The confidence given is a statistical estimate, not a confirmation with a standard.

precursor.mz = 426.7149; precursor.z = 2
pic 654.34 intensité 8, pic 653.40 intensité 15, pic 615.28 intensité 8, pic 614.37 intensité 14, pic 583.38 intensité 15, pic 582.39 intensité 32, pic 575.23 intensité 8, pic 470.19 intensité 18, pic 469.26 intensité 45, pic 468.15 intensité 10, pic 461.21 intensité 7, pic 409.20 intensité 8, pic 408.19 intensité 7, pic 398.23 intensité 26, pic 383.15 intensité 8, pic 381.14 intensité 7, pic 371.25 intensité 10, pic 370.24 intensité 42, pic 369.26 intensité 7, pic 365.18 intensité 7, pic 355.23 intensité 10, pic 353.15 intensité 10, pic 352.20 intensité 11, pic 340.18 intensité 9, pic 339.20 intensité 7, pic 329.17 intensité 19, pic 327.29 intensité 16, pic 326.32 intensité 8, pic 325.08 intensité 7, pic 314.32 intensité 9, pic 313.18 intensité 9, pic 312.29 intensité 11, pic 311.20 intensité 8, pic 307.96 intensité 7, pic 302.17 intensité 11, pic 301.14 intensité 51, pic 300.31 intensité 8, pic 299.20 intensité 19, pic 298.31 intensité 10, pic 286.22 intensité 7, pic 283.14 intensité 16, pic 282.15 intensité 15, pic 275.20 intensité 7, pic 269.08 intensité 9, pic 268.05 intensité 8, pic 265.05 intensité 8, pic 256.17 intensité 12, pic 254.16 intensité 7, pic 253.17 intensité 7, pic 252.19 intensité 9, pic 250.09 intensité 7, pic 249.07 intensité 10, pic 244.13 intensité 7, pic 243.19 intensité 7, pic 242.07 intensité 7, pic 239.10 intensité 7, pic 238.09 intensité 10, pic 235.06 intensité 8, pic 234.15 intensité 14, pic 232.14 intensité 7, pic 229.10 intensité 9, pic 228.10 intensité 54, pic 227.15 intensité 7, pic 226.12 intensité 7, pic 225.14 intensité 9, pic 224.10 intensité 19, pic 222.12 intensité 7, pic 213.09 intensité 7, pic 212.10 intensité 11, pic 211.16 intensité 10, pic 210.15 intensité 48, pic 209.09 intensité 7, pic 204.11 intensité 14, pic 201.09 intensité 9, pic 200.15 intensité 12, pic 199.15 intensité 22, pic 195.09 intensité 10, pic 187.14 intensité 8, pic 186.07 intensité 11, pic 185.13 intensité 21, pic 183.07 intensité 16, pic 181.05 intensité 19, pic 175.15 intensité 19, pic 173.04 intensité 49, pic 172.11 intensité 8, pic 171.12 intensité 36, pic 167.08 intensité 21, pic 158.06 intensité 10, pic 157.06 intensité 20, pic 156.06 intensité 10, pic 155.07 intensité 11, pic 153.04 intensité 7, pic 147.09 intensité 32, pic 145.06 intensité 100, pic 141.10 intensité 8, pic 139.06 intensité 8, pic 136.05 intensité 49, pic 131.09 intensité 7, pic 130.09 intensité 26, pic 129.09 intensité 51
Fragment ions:
* 147.09 = y1
* 204.11 = y2
* 301.14 = y3
* 468.15 = y4
* 173.04 = b2
* 286.22 = b3
* 129.09 = y1-18
* 283.14 = y3-18
* 370.24 = y4-98
* 469.26 = y5-98
* 582.39 = y6-98
* 653.40 = y7-98
* 155.07 = b2-18
* 268.05 = b3-18
* 145.06 = a2
* 371.25 = y4-98 isotope
* 470.19 = y5-98 isotope
* 583.38 = y6-98 isotope
* 654.34 = y7-98 isotope
Proposed peptide: TALVS(+79.97)PGK
Confidence in the match: 99%
Other contenders: none
Theoretical neutral mass: 851.4154 Da | Protein's organism: Mus musculus | Measured neutral mass: 851.415 Da | Residues whose order the peaks leave open: T1-A2

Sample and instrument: The analysed material came from Mus musculus. Analysis was carried out on Orbitrap Fusion Lumos. Fragment masses are of low resolution, good to about 0.5 m/z.